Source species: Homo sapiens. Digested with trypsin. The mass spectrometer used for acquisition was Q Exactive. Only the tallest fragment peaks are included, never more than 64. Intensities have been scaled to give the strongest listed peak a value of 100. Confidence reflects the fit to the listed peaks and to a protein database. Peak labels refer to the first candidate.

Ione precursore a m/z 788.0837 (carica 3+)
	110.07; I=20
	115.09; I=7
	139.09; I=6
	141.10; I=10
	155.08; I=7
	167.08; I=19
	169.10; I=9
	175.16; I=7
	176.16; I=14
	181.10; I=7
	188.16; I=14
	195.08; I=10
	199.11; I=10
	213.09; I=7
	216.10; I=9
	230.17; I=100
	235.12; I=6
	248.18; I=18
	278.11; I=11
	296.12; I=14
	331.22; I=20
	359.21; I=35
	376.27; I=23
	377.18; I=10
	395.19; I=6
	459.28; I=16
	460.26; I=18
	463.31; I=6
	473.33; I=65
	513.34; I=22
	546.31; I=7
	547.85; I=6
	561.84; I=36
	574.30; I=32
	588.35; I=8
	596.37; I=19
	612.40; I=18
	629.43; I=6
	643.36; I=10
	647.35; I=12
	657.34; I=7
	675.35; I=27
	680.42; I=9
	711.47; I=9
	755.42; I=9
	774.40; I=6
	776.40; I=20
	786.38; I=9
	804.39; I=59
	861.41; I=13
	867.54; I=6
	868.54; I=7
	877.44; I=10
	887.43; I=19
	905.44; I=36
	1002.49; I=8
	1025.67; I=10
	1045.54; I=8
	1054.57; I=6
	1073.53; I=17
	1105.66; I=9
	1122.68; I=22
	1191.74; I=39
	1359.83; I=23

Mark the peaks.
141.10 internal PA-CO; 169.10 internal PA; 181.10 internal TP-H2O; 199.11 internal TP; 216.10 internal TN; 230.17 intact tag; 331.22 a1; 359.21 b1; 376.27 y1; 460.26 b2; 473.33 y2; 513.34 y7++; 546.31 a3; 547.85 y8-H3PO4++; 574.30 b3; 596.37 y9-H3PO4++; 612.40 y3-NH3; 629.43 y3; 647.35 a4; 657.34 b4-H2O; 675.35 b4; 680.42 y11-H3PO4++; 711.47 y4-NH3; 755.42 parent-H3PO4+++; 776.40 a5; 786.38 b5-H2O; 804.39 b5; 887.43 b6-H2O; 905.44 b6; 1002.49 b7; 1025.67 y7; 1045.54 a8; 1073.53 b8; 1191.74 y9-H3PO4; 1359.83 y11-H3PO4

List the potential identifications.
{"(tmt)-ETNTETPAPS(ph)PTVVRPK(tmt)": "99%"}

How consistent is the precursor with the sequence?
Compared with the calculated m/z (788.0855), the error amounts to -2.3 ppm.

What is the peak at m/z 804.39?
The signal at m/z 804.39 is annotated b5: the first 5 residues (ETNTE), charge 1+.